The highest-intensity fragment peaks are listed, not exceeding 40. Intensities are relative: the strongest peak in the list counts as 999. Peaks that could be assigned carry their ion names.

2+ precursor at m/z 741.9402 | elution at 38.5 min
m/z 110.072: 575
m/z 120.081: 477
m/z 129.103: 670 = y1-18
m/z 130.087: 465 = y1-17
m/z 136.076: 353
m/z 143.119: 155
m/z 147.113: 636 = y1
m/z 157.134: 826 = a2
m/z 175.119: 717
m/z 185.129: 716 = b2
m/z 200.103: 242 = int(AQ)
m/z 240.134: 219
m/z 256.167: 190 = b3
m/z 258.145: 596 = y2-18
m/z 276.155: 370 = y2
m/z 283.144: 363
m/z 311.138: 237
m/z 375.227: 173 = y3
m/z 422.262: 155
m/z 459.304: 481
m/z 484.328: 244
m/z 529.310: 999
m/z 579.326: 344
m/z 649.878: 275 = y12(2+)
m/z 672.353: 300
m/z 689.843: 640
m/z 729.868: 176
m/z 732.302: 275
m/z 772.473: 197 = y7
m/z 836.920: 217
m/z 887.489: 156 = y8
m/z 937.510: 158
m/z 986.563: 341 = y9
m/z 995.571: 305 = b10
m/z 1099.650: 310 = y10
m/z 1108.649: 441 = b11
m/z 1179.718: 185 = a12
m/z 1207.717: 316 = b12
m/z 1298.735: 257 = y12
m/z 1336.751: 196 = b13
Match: AIAQIVDRGALVEK (0.99)
Calculated monoisotopic mass: 1481.8566 Da | Error: +6.2 ppm | Backbone bonds with an ion: 10 of 13 | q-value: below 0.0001 | Neutral mass: 1481.866 Da | Residues whose order the peaks leave open: A1-I2, R8-A10

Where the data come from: The sample originates from Streptomyces peucetius subsp. caesius. Digestion: trypsin. The measurements used Q Exactive HF as the mass spectrometer and HCD for fragmentation.